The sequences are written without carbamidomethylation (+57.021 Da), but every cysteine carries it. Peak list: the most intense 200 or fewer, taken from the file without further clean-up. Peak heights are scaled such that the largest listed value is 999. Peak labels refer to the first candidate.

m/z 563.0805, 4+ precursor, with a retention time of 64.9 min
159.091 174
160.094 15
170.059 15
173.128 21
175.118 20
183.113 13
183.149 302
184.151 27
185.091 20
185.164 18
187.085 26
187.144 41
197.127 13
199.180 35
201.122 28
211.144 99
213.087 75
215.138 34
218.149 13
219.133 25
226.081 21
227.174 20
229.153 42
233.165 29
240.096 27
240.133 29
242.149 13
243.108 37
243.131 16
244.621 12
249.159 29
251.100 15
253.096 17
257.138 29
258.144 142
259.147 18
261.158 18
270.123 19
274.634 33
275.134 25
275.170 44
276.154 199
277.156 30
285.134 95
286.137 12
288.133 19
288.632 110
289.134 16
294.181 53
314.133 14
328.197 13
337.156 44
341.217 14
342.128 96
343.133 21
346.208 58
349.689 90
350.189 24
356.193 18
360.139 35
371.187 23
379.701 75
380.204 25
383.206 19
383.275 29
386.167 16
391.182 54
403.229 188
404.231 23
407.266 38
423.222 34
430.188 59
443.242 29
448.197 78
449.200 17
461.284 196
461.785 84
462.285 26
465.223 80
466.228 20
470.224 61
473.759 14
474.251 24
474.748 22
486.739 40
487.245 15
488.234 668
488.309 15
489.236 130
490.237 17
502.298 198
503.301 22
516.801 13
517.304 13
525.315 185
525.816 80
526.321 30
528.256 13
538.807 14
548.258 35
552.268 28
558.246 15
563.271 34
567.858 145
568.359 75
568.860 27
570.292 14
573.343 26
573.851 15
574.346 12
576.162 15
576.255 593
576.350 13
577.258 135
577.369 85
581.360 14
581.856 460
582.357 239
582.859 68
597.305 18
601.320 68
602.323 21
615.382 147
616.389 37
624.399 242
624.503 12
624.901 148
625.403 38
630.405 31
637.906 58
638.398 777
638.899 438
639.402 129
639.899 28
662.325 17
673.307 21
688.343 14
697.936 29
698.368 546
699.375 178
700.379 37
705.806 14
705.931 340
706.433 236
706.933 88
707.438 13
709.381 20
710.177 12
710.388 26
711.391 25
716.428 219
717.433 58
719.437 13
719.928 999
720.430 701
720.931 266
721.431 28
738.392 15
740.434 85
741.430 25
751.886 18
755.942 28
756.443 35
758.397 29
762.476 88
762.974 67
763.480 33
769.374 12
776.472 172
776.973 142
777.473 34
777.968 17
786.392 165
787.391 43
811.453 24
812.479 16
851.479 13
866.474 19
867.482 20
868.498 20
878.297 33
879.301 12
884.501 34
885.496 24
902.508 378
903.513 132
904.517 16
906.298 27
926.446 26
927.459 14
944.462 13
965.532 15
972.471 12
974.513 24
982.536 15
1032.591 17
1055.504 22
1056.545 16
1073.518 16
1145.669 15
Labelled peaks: y2 276.154; y3 391.182; y4 488.234; y4^2 244.621; y5 601.320; y6 698.368; y6^2 349.689; y7 811.453; y8 974.513; b2 227.174; b3 383.275; b8^2 461.284; b9^2 525.315; b10^2 581.856; b11^2 638.398; b12^2 719.928; b13^2 776.472; y2-H2O 258.144; y4-H2O 470.224; b9-NH3 1032.591; b9-NH3^2 516.801; b10-NH3 1145.669; b10-NH3^2 573.343; a2 199.180; internal-IP-CO 183.149; internal-PD-CO 185.091; internal-IP 211.144; internal-PD 213.087; internal-QL 242.149; internal-IY-CO 249.159; internal-IY 277.156; internal-PDE 342.128; internal-PLPD 423.222; internal-PLPDE 552.268; internal-IP-CO+i 184.151; y2-H2O+i 259.147; internal-PDE+i 343.133; y6^2+i 350.189; b8^2+i 461.785; b8^2+2i 462.285; y4+i 489.236; y4+2i 490.237; b9-NH3^2+i 517.304; b9^2+i 525.816; b9^2+2i 526.321; b10^2+i 582.357; b10^2+2i 582.859; y5+i 602.323; b11^2+i 638.899; b11^2+2i 639.402; b11^2+3i 639.899; y6+i 699.375; y6+2i 700.379; b12^2+i 720.430; b12^2+2i 720.931; b12^2+3i 721.431; b13^2+i 776.973; b13^2+2i 777.473; b13^2+3i 777.968
Sequence: ILRPGRLDQLIYIPLPDEK
Confidence: confident, 99%
Other possibilities: n/a
Modifications: none; Molecular formula: C104H173N27O28; Calculated mass: 2248.2943 Da; Cleavages seen: 12 of 18; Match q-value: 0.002; Protein: Transitional endoplasmic reticulum ATPase (VCP, P55072); Species: Homo sapiens; Stretches of unproven order: P4-D8, E18-K19

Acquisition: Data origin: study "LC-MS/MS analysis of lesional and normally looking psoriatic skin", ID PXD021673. Sample from Homo sapiens. The sample: material: healthy skin; clinical group: healthy volunteer. The proteins had been digested by trypsin. Instrument = Q Exactive; fragmentation = HCD.